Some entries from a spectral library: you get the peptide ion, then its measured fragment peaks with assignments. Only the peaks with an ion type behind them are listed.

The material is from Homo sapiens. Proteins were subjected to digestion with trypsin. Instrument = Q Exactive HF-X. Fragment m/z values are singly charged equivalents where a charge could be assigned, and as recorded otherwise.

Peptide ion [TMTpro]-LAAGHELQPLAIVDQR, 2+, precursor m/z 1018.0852
- 110.072:49 [imm(H)]
- 175.119:169 [y_1+]
- 282.181:52 [internal PLA]
- 286.152:70 [y_2-NH3+]
- 303.178:999 [y_2+]
- 305.214:211 [cleaved tag]
- 390.304:144 [a_1+]
- 395.266:40 [internal PLAI]
- 418.299:365 [b_1+]
- 461.341:39 [a_2+]
- 489.337:223 [b_2+]
- 560.373:130 [b_3+]
- 617.395:109 [b_4+]
- 726.460:75 [a_5+]
- 754.455:126 [b_5+]
- 883.497:245 [b_6+]
- 911.532:303 [y_8+]
- 996.581:145 [b_7+]
- 1039.590:91 [y_9+]
- 1124.640:364 [b_8+]
- 1152.675:183 [y_10+]
- 1281.719:106 [y_11+]
- 1418.777:81 [y_12+]
- 1475.799:155 [y_13+]
Match confidence: 99%